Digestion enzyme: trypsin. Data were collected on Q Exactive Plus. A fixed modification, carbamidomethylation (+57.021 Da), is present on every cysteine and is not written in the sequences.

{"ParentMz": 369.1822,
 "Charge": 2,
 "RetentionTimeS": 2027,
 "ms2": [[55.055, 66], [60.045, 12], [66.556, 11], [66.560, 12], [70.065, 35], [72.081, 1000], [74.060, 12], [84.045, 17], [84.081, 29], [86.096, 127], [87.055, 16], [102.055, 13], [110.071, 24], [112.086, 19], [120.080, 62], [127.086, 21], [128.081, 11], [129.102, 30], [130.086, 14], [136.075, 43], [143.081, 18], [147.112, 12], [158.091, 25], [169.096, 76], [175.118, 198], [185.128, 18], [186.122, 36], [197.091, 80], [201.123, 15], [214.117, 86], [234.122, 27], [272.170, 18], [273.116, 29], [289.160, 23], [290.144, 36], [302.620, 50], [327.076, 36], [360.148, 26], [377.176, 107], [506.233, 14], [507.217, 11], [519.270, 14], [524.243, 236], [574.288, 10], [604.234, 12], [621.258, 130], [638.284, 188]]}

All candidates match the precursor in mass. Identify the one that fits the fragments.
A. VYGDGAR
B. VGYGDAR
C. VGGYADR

Choose C, VGGYADR.

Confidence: 0.95
What each peak is:
  72.08 immonium V
  524.24 y4
  175.12 y1
  638.28 y6
  621.26 y6-17
  377.18 b4
  214.12 b3
  136.08 immonium Y
  186.12 a3
  290.14 y2
  129.10 a2
  273.12 y2-17
  158.09 y1-17
  112.09 immonium R-17
  506.23 y4-18
  507.22 y4-17